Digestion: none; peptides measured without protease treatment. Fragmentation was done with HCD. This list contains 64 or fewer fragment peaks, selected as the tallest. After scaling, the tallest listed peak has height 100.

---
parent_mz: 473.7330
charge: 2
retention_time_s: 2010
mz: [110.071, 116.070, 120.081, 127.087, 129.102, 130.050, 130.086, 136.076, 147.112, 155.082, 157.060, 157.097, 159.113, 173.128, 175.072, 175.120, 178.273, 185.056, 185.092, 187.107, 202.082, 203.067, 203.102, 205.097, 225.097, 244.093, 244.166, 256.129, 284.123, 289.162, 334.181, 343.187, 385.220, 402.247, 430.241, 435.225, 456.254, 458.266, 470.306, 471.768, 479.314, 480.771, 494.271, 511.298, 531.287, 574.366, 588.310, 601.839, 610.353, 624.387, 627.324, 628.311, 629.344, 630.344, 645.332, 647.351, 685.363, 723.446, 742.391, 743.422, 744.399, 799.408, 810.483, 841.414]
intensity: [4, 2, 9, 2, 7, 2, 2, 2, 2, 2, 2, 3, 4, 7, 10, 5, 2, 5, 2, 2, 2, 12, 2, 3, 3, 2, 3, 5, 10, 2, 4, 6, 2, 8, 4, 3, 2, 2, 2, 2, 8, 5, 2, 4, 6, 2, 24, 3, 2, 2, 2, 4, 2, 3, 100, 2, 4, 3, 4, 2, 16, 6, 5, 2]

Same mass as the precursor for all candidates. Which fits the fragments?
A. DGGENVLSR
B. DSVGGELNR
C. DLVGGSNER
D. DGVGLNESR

Candidate B, DSVGGELNR. Ion matches (b and y): 1 for A, 8 for B, 1 for C and 1 for D.

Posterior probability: 99%
Explained peaks: 129.102 -> internal VG-CO, 157.097 -> internal VG, 159.113 -> internal SV-CO, 175.072 -> a2, 175.120 -> y1, 185.056 -> b2-H2O, 187.107 -> internal SV, 203.067 -> b2, 244.093 -> internal GGE, 284.123 -> b3-H2O, 289.162 -> y2, 385.220 -> y3-NH3, 402.247 -> y3, 531.287 -> y4, 588.310 -> y5, 627.324 -> y6-H2O, 628.311 -> y6-NH3, 645.332 -> y6, 744.399 -> y7